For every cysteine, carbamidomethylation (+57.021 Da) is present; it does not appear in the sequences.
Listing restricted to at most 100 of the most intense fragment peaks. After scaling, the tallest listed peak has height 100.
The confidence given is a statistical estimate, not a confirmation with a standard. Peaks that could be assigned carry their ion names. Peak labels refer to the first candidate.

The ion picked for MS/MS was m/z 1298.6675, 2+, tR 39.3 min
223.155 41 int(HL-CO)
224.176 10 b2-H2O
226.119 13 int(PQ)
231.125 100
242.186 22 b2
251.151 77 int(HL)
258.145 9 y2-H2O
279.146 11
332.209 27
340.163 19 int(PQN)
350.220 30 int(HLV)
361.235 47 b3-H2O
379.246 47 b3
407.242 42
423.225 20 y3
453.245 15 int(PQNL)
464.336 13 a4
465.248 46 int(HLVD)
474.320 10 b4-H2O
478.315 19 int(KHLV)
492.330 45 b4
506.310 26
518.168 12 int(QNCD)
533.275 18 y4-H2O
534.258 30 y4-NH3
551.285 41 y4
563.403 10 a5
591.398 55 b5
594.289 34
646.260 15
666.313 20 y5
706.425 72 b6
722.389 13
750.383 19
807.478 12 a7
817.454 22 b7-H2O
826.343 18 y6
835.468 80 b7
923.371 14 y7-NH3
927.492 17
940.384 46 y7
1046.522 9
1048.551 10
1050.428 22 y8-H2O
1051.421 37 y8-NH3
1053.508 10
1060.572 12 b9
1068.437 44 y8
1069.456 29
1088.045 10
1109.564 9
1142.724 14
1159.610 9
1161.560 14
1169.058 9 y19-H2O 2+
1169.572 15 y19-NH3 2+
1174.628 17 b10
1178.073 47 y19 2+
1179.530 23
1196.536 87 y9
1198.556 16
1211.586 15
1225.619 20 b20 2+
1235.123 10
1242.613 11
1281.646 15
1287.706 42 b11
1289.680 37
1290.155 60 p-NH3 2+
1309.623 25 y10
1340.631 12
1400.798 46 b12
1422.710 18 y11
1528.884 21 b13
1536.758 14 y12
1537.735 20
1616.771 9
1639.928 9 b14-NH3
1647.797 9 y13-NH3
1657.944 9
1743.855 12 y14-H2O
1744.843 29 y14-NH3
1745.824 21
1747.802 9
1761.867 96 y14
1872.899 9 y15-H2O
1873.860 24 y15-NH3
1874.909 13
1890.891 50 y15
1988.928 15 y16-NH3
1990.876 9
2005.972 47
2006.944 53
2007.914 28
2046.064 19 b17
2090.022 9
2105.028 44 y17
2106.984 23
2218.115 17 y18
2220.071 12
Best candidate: LKHLVDEPQNLIKQNCDQFEK [99%]
Calculated monoisotopic mass: 2595.3115 Da; Error: +3.4 ppm; Explained intensity: 69%; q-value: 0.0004; Protein's organism: Bos taurus

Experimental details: The sample under study is from Bos taurus. Experimental condition: material: commercial serum albumin preparation; commercial source: VWR; extract: reduced, carbamidomethylated, trypsin digest. Digestion: trypsin. Acquired on Q Exactive with HCD.